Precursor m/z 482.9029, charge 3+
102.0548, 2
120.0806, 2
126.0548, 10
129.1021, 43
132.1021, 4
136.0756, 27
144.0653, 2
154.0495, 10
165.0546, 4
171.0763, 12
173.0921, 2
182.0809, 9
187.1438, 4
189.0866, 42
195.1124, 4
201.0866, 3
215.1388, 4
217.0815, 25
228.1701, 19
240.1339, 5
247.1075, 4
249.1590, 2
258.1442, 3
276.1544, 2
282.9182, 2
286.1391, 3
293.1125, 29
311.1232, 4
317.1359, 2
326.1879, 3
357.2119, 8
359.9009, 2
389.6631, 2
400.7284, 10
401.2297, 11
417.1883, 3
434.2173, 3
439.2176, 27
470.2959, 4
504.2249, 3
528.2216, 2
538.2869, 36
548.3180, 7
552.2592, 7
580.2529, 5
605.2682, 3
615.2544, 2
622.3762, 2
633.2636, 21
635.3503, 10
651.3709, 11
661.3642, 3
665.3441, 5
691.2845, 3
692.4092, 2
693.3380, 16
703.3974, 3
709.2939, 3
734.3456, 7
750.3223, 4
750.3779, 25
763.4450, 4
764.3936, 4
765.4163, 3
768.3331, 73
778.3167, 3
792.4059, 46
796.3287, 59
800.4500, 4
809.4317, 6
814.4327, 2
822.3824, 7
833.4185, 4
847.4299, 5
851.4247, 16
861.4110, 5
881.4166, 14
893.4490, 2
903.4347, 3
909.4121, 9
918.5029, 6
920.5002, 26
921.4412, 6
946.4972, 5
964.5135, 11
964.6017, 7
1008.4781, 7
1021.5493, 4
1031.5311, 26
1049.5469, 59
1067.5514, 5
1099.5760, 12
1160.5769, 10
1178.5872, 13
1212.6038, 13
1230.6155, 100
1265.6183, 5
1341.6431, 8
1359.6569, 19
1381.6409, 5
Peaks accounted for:
182.0809: y1
311.1232: y2
439.2176: y3
538.2869: y4
651.3709: y5
326.1879: y5²⁺
814.4327: y6
1099.5760: y8
1230.6155: y9
1359.6569: y10
217.0815: b2
504.2249: b4
633.2636: b5
317.1359: b5²⁺
796.3287: b6
909.4121: b7
1008.4781: b8
1265.6183: b10
293.1125: y2-H2O
1212.6038: y9-H2O
1341.6431: y10-H2O
615.2544: b5-H2O
778.3167: b6-H2O
389.6631: b6-H2O²⁺
189.0866: a2
605.2682: a5
768.3331: a6
881.4166: a7
228.1701: int VK
240.1339: int KE-H2O
258.1442: int KE
357.2119: int VKE
417.1883: int EMR
470.2959: int IVKE
580.2529: int MREY
102.0548: immonium E
136.0756: immonium Y
Call: SEMREYIVKEY
Confidence in the match: 99%
Next best: n/a
Modified residues: none
Chemical formula: C64H99N15O21S
Precursor mass error: +0.6 ppm
Intensity explained: 54%
Measured neutral mass: 1445.687 Da
Residues the ladder does not order: none

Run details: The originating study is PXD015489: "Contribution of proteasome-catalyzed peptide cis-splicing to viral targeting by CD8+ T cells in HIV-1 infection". This sample is of Homo sapiens origin. The sample: strain: C8166; material: T cell line cells; treatment: HIV-1 IIIB infection; extract: HLA class I-bound peptides (W6/32 immunoprecipitation). Digestion: none; peptides measured without protease treatment. The instrument was Orbitrap Fusion Lumos.